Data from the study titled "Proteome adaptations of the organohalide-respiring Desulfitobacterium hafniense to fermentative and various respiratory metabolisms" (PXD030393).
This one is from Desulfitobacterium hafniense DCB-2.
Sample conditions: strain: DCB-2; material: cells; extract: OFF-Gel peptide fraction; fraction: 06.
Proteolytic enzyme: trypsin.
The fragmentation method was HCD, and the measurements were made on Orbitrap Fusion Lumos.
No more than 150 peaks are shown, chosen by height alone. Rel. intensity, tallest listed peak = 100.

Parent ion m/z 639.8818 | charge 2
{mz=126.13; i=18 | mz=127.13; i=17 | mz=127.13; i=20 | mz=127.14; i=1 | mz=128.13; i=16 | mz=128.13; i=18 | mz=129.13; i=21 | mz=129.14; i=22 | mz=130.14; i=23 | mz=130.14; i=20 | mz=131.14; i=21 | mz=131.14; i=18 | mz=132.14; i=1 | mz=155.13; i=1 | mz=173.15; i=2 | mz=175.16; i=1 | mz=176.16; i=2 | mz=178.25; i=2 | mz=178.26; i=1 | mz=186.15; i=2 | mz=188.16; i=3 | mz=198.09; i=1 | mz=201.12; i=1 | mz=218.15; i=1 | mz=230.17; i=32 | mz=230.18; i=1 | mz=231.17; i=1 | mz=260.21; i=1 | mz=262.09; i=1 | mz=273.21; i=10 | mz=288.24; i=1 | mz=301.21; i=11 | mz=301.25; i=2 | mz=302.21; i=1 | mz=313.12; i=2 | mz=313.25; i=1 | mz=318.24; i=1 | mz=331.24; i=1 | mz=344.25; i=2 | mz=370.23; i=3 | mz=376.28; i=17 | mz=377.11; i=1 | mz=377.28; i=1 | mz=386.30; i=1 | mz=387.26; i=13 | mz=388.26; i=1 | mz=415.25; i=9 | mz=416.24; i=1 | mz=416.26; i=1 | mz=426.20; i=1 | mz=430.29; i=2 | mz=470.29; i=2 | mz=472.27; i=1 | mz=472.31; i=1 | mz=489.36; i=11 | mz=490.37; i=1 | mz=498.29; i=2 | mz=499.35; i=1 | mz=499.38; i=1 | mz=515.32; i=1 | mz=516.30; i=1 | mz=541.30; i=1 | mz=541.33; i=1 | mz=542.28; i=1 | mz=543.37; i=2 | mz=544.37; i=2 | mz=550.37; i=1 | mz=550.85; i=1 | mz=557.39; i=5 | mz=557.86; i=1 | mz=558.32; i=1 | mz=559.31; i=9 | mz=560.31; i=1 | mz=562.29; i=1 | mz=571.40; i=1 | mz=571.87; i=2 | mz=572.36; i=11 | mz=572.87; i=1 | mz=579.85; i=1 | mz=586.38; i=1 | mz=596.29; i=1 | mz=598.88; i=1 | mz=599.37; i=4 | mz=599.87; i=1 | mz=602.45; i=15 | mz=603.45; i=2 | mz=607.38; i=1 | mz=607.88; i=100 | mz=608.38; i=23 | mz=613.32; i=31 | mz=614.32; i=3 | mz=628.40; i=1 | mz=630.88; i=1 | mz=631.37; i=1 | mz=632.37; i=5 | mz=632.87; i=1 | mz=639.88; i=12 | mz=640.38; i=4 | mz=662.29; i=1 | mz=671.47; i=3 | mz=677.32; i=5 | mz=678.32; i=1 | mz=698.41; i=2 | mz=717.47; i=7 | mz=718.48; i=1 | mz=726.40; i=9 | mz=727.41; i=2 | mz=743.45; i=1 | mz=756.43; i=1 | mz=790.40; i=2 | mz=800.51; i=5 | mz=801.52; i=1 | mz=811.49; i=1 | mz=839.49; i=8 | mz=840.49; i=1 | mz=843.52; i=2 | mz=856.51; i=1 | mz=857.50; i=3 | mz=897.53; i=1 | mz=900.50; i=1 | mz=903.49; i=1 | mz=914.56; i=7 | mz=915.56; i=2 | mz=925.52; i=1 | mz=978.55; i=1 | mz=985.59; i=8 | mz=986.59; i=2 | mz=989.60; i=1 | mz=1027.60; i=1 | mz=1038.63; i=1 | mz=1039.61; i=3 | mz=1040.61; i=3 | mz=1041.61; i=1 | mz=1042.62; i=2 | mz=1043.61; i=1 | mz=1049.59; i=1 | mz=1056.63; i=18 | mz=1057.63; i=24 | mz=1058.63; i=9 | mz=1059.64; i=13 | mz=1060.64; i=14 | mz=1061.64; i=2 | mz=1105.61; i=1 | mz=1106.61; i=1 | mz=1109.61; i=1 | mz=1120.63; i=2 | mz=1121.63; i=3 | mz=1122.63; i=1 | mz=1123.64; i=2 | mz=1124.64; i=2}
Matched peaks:
  376.28 y1
  489.36 y2
  602.45 y3
  717.47 y4
  978.55 y6
  301.21 b1
  415.25 b2
  562.29 b3
  677.32 b4
  790.40 b5
  903.49 b6
  800.51 y5-CH4SO
  914.56 y6-CH4SO
  498.29 b3-CH4SO
  613.32 b4-CH4SO
  726.40 b5-CH4SO
  839.49 b6-CH4SO
  273.21 a1
  387.26 a2
  607.88 prec-CH4SO++
  630.88 prec-H2O++
  631.37 prec-NH3++
  639.88 prec++
  377.11 NM[Oxidation]D internal
  230.17 intact tag
  126.13 reporter
  127.13 reporter
  127.13 reporter
  127.14 reporter
  128.13 reporter
  128.13 reporter
  129.13 reporter
  129.14 reporter
  130.14 reporter
  130.14 reporter
  131.14 reporter
  131.14 reporter
  132.14 reporter M+1
  231.17 intact tag M+1
  302.21 b1 M+1
  377.28 y1 M+1
  388.26 a2 M+1
  416.26 b2 M+1
  490.37 y2 M+1
  603.45 y3 M+1
  608.38 prec-CH4SO++ M+1
  614.32 b4-CH4SO M+1
  640.38 prec++ M+1
  678.32 b4 M+1
  718.48 y4 M+1
  727.41 b5-CH4SO M+1
  801.52 y5-CH4SO M+1
  840.49 b6-CH4SO M+1
  915.56 y6-CH4SO M+1
Suggested sequence: [TMT6plex]-ANM[Oxidation]DILK[TMT6plex]
Assignment confidence: firm
Lower-ranked matches: none in contention
Molecular formula: C50[13C]8H101N11[15N]2O16S
Calculated monoisotopic mass: 1277.7419 Da
Error: +5.6 ppm
Share of listed intensity explained: 71%
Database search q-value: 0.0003
Species: Desulfitobacterium hafniense
Order not shown by the fragments: none